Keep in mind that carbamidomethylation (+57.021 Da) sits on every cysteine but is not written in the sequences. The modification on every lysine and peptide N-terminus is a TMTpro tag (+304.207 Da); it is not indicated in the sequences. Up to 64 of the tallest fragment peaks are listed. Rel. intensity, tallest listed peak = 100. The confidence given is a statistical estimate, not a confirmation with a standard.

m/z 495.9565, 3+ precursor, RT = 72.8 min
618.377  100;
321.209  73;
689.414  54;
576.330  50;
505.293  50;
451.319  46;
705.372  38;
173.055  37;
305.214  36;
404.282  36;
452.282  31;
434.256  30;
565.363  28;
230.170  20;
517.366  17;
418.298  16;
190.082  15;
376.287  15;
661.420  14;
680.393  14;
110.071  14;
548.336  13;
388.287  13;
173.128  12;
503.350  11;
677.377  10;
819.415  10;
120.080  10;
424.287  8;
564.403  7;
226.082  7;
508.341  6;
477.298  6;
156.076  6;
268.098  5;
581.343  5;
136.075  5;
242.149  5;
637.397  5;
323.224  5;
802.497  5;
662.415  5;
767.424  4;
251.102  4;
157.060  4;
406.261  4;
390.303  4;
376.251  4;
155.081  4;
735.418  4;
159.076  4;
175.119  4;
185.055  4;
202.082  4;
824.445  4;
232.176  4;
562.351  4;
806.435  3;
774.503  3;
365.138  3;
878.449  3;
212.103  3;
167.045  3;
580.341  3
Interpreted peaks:
451.319  y1+ +K
662.415  y3+ +PN
452.282  b1+ +F
565.363  b2+ +L
680.393  b3+ +D
767.424  b4+ +S
824.445  b5+ +G
548.336  y2-NH3+
806.435  b5-H2O+
424.287  a1+
120.080  imm(F)
305.214  tag ion
Candidate: FLDSGPNK
Confidence: 98%
Mods: only the fixed ones
Calculated monoisotopic mass: 1484.8484 Da
Precursor error: -0.5 ppm
Explained intensity: 21%
Bond coverage: 6 of 7
Source protein: Dual E2 ubiquitin-conjugating enzyme/E3 ubiquitin-protein ligase BIRC6 (Birc6, O88738)
Position in protein: 3155-3162
Taxon: Mus musculus
Neutral mass: 1484.848 Da
Order taken from the database: P6-N7

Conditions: The sample was obtained from Mus musculus. The sample: material: chondrocytes; extract: total protein (unenriched); fraction: 12. Proteolytic enzyme: trypsin. Instrument: Orbitrap Fusion Lumos.